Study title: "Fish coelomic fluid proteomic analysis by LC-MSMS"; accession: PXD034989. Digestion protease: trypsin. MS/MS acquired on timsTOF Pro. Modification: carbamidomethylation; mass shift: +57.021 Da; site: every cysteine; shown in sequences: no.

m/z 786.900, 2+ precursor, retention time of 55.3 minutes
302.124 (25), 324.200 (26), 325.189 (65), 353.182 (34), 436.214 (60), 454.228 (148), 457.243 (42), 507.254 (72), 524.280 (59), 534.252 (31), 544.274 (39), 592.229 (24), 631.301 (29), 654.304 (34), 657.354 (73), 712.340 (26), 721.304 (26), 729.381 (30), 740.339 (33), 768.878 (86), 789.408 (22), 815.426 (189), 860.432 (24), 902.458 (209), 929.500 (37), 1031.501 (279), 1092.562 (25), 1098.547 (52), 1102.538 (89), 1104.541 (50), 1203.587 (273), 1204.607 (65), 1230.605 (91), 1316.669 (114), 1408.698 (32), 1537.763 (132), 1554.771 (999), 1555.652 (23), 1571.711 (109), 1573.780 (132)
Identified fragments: 353.182 is b3-NH3 | 454.228 is b4-NH3 | 457.243 is y3 | 507.254 is y9-H2O^2+ | 524.280 is b5-H2O | 544.274 is y4 | 654.304 is b6-NH3 | 657.354 is y5 | 815.426 is y7 | 902.458 is y8 | 1031.501 is y9 | 1098.547 is b11-H2O | 1102.538 is y10 | 1203.587 is y11 | 1316.669 is y12
Ranking: {"QQITAESGTLSYFK": "99%"}
Modified residues: none
Formula: C70H109N17O24
Bond coverage: 9 of 13
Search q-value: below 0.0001
Order taken from the database: G8-T9, Y12-K14